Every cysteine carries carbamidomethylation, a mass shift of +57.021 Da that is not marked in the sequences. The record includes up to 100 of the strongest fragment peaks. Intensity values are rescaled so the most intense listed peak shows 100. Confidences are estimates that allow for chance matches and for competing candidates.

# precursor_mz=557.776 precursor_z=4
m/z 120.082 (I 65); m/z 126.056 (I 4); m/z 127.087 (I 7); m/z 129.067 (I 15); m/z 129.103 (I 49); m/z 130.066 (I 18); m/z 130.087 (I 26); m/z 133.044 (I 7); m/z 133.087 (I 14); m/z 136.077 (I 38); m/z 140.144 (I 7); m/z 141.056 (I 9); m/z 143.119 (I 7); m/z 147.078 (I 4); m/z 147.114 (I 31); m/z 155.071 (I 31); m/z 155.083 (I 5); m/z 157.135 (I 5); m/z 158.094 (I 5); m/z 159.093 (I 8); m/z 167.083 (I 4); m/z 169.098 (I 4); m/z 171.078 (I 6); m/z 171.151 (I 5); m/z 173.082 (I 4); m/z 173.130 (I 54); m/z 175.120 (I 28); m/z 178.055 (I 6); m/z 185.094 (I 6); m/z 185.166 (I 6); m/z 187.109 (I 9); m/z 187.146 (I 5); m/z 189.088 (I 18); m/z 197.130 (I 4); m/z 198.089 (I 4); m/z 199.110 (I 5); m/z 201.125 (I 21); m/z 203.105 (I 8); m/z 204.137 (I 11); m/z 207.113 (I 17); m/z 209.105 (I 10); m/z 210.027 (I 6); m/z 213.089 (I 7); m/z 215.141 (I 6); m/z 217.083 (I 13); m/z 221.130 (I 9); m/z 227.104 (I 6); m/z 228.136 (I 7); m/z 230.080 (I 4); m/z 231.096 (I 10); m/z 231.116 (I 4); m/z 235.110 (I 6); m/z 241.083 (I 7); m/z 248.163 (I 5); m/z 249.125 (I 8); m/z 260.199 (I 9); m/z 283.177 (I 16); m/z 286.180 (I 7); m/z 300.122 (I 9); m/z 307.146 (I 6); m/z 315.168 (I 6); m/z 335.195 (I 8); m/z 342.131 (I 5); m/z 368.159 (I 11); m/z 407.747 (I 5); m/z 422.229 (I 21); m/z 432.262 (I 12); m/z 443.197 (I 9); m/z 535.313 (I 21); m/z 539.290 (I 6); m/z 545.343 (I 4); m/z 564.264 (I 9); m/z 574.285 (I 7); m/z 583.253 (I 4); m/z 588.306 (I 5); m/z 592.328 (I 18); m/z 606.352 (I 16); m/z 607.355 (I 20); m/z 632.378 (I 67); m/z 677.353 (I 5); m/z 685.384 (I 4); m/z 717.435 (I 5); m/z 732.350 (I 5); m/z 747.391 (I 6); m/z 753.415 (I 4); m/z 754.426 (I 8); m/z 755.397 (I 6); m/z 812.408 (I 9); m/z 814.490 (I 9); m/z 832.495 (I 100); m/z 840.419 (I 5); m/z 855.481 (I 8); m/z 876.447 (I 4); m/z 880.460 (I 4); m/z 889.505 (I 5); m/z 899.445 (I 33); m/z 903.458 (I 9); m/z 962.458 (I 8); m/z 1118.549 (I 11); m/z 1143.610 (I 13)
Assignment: TEHASGIGDHSQHGPGWTLLK
Reliability: 90%
Modified residues: none
Monoisotopic mass: 2227.0770 Da
Cleavages seen: 8 of 20
Fragment ions: 147.114: y1, 260.199: y2, 187.146: y3++, 717.435: y6, 814.490: y7, 407.747: y7++, 231.096: b2, 368.159: b3, 583.253: b6, 129.103: y1-H2O, 130.087: y1-NH3, 213.089: b2-H2O, 203.105: a2, 159.093: Imm-W

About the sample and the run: The sample was sourced from Homo sapiens. Sample conditions: strain: Jurkat clone E6-1; material: cells; medium: RPMI-1640 with 10% FBS. Digestion enzyme: trypsin. Data were collected on Q Exactive. The peak lists were processed by MaxQuant, which moves fragments of known charge to their 1+ m/z.